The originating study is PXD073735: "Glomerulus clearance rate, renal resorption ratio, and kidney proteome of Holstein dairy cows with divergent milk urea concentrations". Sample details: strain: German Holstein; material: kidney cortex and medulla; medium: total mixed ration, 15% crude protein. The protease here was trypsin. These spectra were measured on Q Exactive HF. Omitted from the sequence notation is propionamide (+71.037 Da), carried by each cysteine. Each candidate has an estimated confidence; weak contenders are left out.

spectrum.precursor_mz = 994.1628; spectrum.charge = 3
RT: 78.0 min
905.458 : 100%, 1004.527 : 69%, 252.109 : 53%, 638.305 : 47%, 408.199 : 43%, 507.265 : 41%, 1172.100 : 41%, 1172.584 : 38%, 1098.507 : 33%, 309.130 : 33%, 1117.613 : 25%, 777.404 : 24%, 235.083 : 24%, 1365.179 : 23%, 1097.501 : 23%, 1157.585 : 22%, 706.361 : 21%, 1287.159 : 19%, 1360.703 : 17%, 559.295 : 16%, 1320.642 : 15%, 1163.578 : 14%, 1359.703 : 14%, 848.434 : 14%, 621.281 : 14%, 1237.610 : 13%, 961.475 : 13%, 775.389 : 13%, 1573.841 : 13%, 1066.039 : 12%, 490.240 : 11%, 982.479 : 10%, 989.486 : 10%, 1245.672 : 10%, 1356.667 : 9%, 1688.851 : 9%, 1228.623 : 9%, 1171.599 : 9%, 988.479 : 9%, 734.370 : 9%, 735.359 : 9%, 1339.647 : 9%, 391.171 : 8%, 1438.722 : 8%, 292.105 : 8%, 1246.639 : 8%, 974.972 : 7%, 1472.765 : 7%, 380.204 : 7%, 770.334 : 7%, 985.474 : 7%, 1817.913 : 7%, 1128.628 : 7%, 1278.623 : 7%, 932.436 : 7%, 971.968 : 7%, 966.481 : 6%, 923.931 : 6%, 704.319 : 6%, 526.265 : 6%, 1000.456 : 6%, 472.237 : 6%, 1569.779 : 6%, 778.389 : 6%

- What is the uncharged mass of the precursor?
  Neutral mass: 2979.467 Da; formula: (m/z − 1.00728) × 3.

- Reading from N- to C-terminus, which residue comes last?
  It is arginine (R).

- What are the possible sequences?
  NHGVVMPDANKEN(+0.98)TLNQLVGAAFGAAGQR
Probability: 90%

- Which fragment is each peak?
  b2-17 at 235.08 | b2 at 252.11 | b3-17 at 292.11 | b3 at 309.13 | a4 at 380.20 | b4-17 at 391.17 | b4 at 408.20 | b5-17 at 490.24 | b5 at 507.27 | int PDANK at 526.27 | y6 at 559.30 | b6-17 at 621.28 | b6 at 638.31 | b13^2 at 704.32 | y7 at 706.36 | b7 at 735.36 | y8 at 777.40 | y9 at 848.43 | y10 at 905.46 | b17-17^2 at 923.93 | b17^2 at 932.44 | prec-17^3 at 988.48 | y11 at 1004.53 | y21^2 at 1066.04 | y12 at 1117.61 | b11 at 1163.58 | y23^2 at 1172.10 | y13-17 at 1228.62 | y24^2 at 1237.61 | y13 at 1245.67 | y25-17^2 at 1278.62 | y25^2 at 1287.16 | b27^2 at 1339.65 | y27-17^2 at 1356.67 | y14 at 1359.70 | y14 iso1 at 1360.70 | y27^2 at 1365.18 | y16 at 1573.84 | y17 at 1688.85 | y18 at 1817.91

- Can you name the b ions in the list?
  b2, b3, b4, b5, b6, b7, b11, b13, b17 and b27.

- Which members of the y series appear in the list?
  y6, y7, y8, y9, y10, y11, y12, y13, y14, y16, y17, y18, y21, y23, y24, y25 and y27.

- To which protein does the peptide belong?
  Methylmalonate-semialdehyde/malonate-semialdehyde dehydrogenase [acylating], mitochondrial (ALDH6A1, Q07536), residues 290 to 318.

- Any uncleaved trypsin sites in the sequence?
  Uncut after K11; total 1.